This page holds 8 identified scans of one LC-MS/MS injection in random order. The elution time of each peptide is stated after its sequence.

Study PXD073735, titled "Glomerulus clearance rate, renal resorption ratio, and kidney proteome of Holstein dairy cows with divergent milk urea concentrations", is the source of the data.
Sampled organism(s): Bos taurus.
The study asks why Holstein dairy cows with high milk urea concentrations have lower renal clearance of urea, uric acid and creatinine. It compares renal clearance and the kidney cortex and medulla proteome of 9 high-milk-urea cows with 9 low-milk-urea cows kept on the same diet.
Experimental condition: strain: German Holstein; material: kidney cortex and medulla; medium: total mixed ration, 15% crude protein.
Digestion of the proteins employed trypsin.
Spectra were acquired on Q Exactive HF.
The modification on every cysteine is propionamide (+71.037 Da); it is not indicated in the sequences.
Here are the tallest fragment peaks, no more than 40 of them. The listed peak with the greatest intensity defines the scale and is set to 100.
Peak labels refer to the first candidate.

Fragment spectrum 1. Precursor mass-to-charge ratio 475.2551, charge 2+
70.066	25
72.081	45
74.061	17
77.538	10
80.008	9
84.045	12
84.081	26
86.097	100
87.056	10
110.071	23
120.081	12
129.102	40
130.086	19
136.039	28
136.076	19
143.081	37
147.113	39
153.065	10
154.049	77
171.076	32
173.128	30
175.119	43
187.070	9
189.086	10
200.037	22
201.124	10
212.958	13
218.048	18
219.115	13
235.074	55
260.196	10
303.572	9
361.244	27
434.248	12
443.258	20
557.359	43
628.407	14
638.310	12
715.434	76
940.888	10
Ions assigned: y1 at 147.113 | y2 at 260.196 | y3 at 361.244 | y5 at 557.359 | y6 at 628.407 | y7 at 715.434 | b2 at 235.074 | y1-H2O at 129.102 | y1-NH3 at 130.086 | b2-CH4SO at 171.076 | precursor-CH4SO++ at 443.258 | int(VT-CO) at 173.128 | int(VT) at 201.124 | P immonium at 70.066 | V immonium at 72.081 | T immonium at 74.061 | K-NH3 immonium at 84.081 | L/I immonium at 86.097
Best hit: SM(ox)SAPVTLK
How sure: 99%
Next best: none
RT: 23.8 min

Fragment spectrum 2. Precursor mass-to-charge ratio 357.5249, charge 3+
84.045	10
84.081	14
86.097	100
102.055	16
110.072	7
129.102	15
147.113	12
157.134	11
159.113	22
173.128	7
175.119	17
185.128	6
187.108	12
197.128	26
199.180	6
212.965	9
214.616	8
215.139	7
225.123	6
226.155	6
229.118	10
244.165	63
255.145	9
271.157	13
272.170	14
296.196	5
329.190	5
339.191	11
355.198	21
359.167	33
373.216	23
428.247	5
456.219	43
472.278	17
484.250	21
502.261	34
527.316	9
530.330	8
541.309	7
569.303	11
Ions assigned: y1 at 175.119 | y2 at 272.170 | y3 at 373.216 | y4 at 502.261 | b3 at 359.167 | b4 at 456.219 | b5 at 569.303 | y2-NH3 at 255.145 | y4-H2O at 484.250 | a5 at 541.309 | E-H2O immonium at 84.045 | L/I immonium at 86.097 | E immonium at 102.055
Best hit: SRDPLETPR
How sure: 99%
Next best: none
RT: 19.6 min

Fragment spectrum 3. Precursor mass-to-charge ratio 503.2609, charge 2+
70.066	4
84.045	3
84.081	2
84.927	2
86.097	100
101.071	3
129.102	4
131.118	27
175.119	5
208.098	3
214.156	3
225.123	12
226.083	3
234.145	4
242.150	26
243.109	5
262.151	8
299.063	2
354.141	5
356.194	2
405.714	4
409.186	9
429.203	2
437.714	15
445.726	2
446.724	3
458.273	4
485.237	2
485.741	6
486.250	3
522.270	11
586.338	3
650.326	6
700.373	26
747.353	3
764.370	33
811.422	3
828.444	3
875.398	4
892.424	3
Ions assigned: y1 at 175.119 | y2 at 262.151 | y3 at 409.186 | y4 at 522.270 | y5 at 650.326 | y6 at 764.370 | y7 at 892.424 | b2 at 242.150 | b3 at 356.194 | y4-CH4SO at 458.273 | y6-CH4SO at 700.373 | y7-NH3 at 875.398 | y7-H2O++ at 437.714 | b2-NH3 at 225.123 | a2 at 214.156 | int(QN) at 243.109 | Q-NH3 immonium at 84.045 | L/I immonium at 86.097 | Q immonium at 101.071
Best hit: IQNQLM(ox)SR
How sure: 99%
Next best: none
RT: 15.4 min

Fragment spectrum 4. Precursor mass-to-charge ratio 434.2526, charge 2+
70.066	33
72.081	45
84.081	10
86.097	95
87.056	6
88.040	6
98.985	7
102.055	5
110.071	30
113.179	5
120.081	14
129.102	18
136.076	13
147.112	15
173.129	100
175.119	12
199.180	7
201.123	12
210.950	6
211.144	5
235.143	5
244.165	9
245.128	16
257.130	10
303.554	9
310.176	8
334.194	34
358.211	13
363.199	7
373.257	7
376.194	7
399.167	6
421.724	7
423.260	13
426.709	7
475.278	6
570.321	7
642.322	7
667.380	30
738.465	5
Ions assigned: y1 at 147.112 | y2 at 310.176 | y3 at 423.260 | y5 at 667.380 | y5++ at 334.194 | b2 at 201.123 | y1-H2O at 129.102 | a2 at 173.129 | int(LP) at 211.144 | int(PF) at 245.128 | int(LPF) at 358.211 | P immonium at 70.066 | K-NH3 immonium at 84.081 | L/I immonium at 86.097 | F immonium at 120.081 | Y immonium at 136.076
Best hit: SLPFLYK
How sure: 99%
Next best: none
RT: 56.8 min

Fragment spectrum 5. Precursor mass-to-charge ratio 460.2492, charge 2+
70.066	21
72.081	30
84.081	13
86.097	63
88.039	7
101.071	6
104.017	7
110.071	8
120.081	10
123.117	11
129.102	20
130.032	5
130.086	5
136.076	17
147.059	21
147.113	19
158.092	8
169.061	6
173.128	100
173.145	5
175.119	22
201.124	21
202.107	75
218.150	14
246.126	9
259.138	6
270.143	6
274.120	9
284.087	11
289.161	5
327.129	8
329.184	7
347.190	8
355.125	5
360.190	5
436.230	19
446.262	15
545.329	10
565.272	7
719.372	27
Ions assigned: y1 at 147.113 | y2 at 218.150 | y3 at 347.190 | y4 at 446.262 | y5 at 545.329 | y6 at 719.372 | y6++ at 360.190 | b2 at 201.124 | y1-H2O at 129.102 | y1-NH3 at 130.086 | y3-H2O at 329.184 | a2 at 173.128 | int(CV-CO) at 246.126 | int(CV) at 274.120 | V immonium at 72.081 | K-NH3 immonium at 84.081 | L/I immonium at 86.097
Best hit: SLCVVEAK
How sure: 99%
Next best: none
RT: 28.7 min

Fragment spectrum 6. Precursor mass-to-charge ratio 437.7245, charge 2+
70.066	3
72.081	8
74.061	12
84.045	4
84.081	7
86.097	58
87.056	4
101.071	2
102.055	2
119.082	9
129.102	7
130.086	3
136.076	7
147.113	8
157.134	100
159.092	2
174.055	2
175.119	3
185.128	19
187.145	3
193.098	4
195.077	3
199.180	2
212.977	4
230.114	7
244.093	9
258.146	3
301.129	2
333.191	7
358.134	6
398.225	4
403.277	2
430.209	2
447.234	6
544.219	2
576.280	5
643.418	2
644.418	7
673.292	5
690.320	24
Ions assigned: y1 at 147.113 | y2 at 333.191 | y3 at 447.234 | y4 at 576.280 | y5 at 690.320 | b2 at 185.128 | y1-H2O at 129.102 | y1-NH3 at 130.086 | y3-NH3 at 430.209 | y5-NH3 at 673.292 | a2 at 157.134 | int(NE) at 244.093 | int(NW) at 301.129 | int(NEN) at 358.134 | int(NENW) at 544.219 | E-H2O immonium at 84.045 | K-NH3 immonium at 84.081 | L/I immonium at 86.097 | N immonium at 87.056 | E immonium at 102.055 | W immonium at 159.092
Best hit: AINENWK
How sure: 99%
Next best: none
RT: 23.8 min

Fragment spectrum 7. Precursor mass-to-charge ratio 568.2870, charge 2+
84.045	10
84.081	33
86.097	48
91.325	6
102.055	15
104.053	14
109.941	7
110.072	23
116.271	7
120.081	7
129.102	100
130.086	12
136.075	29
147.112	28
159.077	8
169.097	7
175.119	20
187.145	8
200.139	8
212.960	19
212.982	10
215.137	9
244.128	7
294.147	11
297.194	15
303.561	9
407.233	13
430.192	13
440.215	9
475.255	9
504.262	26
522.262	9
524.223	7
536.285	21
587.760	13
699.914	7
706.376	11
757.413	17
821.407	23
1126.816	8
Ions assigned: y1 at 147.112 | y2 at 294.147 | y3 at 407.233 | y4 at 522.262 | y6 at 706.376 | y7 at 821.407 | y8++ at 475.255 | b4 at 430.192 | y1-H2O at 129.102 | y1-NH3 at 130.086 | y7-CH4SO at 757.413 | a2 at 159.077 | precursor-CH4SO++ at 536.285 | K-NH3 immonium at 84.081 | L/I immonium at 86.097 | M immonium at 104.053
Best hit: DAKDAIDLM(ox)K
How sure: 99%
Next best: none
RT: 31.0 min

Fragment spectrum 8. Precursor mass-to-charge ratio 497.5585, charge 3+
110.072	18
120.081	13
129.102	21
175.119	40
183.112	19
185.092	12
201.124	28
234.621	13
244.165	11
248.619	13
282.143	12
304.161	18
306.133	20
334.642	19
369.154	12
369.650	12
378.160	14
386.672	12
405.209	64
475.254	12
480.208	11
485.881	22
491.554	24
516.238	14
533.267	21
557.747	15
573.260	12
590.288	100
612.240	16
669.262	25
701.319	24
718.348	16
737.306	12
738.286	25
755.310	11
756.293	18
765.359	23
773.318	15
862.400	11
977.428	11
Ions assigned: y1 at 175.119 | y2 at 304.161 | y3 at 405.209 | y4 at 533.267 | y5 at 590.288 | y6 at 718.348 | y8 at 862.400 | y9 at 977.428 | y10++ at 557.747 | b7 at 773.318 | y4-NH3 at 516.238 | y5-NH3 at 573.260 | y6-NH3 at 701.319 | y9-H2O++ at 480.208 | b4-H2O++ at 248.619 | b5-NH3 at 612.240 | b5-H2O++ at 306.133 | b6-NH3 at 669.262 | b6-H2O++ at 334.642 | b7-H2O at 755.310 | b7-NH3 at 756.293 | b7-H2O++ at 378.160 | precursor-H2O+++ at 491.554 | H immonium at 110.072 | F immonium at 120.081
Best hit: QTFHDGSQGQTER
How sure: 99%
Next best: none
RT: 9.8 min